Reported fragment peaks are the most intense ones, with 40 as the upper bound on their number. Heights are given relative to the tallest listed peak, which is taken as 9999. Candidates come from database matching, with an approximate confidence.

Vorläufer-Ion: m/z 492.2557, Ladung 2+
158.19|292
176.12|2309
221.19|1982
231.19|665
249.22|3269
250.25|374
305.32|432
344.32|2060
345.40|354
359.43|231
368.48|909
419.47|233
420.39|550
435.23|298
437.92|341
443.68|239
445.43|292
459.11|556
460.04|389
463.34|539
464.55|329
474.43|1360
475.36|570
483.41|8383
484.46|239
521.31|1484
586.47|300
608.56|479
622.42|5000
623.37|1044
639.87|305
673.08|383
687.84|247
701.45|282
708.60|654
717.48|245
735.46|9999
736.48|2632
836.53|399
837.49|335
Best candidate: FTITTDTGK
Reliability: confident
Mods: none; Chemical formula: C43H70N10O16; Precursor mass error: -0.3 ppm; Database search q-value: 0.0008; Measured neutral mass: 982.497 Da; Order taken from the database: T7-G8
Fragment assignments:
158.19|292 ?
176.12|2309 ?
221.19|1982 a2
231.19|665 b2-H2O
249.22|3269 b2
250.25|374 ?
305.32|432 y3
344.32|2060 b3-H2O
345.40|354 ?
359.43|231 ?
368.48|909 y7 2+
419.47|233 ?
420.39|550 y4
435.23|298 ?
437.92|341 ?
443.68|239 ?
445.43|292 b4-H2O
459.11|556 ?
460.04|389 ?
463.34|539 b4
464.55|329 ?
474.43|1360 ?
475.36|570 ?
483.41|8383 precursor-H2O 2+
484.46|239 ?
521.31|1484 y5
586.47|300 ?
608.56|479 ?
622.42|5000 y6
623.37|1044 y6 isotope
639.87|305 ?
673.08|383 ?
687.84|247 ?
701.45|282 ?
708.60|654 ?
717.48|245 y7-H2O
735.46|9999 y7
736.48|2632 y7 isotope
836.53|399 y8
837.49|335 b8

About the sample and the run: Organisms in this study: Bathymodiolus thermophilus and Bathymodiolus azoricus. The sample: material: gill tissue. The protein sample was treated with trypsin for digestion. Expect fragment mass errors of up to 0.5 m/z.